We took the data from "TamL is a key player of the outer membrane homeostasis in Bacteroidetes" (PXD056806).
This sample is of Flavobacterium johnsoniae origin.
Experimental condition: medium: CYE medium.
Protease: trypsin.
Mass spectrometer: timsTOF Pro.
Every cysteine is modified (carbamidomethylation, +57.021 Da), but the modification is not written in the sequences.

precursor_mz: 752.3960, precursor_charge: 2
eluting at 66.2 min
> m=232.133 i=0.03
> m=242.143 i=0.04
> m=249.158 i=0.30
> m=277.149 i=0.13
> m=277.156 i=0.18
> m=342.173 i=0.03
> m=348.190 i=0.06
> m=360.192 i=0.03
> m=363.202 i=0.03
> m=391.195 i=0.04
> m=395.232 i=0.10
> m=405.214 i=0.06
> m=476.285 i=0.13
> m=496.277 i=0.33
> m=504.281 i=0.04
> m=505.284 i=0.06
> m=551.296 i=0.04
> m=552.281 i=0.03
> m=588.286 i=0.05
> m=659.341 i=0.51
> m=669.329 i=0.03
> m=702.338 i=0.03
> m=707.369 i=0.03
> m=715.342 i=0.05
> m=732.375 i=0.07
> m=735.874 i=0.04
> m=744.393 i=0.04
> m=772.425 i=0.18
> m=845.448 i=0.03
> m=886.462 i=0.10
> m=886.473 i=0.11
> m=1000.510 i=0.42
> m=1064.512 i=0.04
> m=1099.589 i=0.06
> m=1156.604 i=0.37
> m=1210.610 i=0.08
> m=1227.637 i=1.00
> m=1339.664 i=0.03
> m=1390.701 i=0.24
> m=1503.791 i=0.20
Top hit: LYAGVNNLYTFTK - secure
Modified residues: none
Formula: C71H106N16O20
Error: +0.3 ppm
Share of listed intensity explained: 85%
Neutral mass: 1502.777 Da
What each peak is: {"1227.637": "y11", "659.341": "y5", "1000.510": "y8", "1156.604": "y10", "496.277": "y4", "249.158": "a2", "1390.701": "y12", "1503.791": "prec", "772.425": "y6", "277.156": "b2", "476.285": "a5", "886.462": "y7", "395.232": "y3", "1210.610": "y11-NH3", "732.375": "b7", "405.214": "b4", "1099.589": "y9", "348.190": "b3", "715.342": "b7-NH3", "391.195": "int(NLY)", "504.281": "b5", "845.448": "b8", "1339.664": "b12-H2O"}